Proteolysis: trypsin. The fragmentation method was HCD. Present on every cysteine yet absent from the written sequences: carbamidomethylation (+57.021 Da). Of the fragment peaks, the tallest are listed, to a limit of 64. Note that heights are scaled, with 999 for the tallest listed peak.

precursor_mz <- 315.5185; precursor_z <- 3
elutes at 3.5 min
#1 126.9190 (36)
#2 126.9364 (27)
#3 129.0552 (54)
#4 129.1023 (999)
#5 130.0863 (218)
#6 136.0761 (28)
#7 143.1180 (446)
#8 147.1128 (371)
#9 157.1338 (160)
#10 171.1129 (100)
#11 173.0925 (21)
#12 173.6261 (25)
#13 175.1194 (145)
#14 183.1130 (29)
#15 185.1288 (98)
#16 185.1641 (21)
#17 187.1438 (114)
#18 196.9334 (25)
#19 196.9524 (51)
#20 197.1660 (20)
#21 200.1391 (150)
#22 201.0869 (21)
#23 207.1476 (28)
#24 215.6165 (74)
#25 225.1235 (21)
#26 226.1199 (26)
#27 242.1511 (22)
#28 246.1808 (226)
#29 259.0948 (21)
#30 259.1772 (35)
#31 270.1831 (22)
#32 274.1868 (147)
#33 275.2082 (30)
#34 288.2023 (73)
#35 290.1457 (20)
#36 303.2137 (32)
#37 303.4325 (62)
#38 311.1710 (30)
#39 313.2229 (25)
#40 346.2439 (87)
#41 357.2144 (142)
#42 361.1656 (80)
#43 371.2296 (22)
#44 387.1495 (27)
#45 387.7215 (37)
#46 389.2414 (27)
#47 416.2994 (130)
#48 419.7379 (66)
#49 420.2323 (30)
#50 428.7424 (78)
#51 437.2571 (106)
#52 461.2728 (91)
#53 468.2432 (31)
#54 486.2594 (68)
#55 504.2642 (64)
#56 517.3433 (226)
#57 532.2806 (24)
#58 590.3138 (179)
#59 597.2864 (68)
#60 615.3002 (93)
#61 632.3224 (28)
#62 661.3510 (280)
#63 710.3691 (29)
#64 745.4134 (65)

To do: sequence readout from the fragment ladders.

Taking the precursor at m/z 315.5185 with its charge of 3+, we get a neutral mass of 943.534 Da.

y series, reading in from the C-terminus, initial value water plus a proton (19.018):
y1 147.1128: +128.0950 = K
y2 275.2082: +128.0954 = K
y3 346.2439: +71.0357 = A
y4 461.2728: +115.0289 = D
y5 590.3138: +129.0410 = E
y6 661.3510: +71.0372 = A
Beyond the last y ion, up to the whole peptide (MH+): 283.19 = residues not identified by this step

Putting the steps together: [283.19 Da]AEDAKK. This is not a full sequence.

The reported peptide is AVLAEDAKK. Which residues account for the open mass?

AVL accounts for the 283.19 gap (calc. 283.190).
Its calculated mass is 943.534 Da, and the precursor gives 943.534.

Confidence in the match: confident
Annotation: y1 = 147.1128, y2 = 275.2082, y3 = 346.2439, y3²⁺ = 173.6261, y4 = 461.2728, y5 = 590.3138, y6 = 661.3510, y7²⁺ = 387.7215, y8²⁺ = 437.2571, b2 = 171.1129, y1-H2O = 129.1023, y1-NH3 = 130.0863, y8-NH3²⁺ = 428.7424, a2 = 143.1180, int AEDA = 387.1495
Another precursor seems to contribute: AKLQEEVK/3 at m/z 315.52, with b2 = 200.1391, y2 = 246.1808, b3 = 313.2229, y4 = 504.2642, y5 = 632.3224, y6 = 745.4134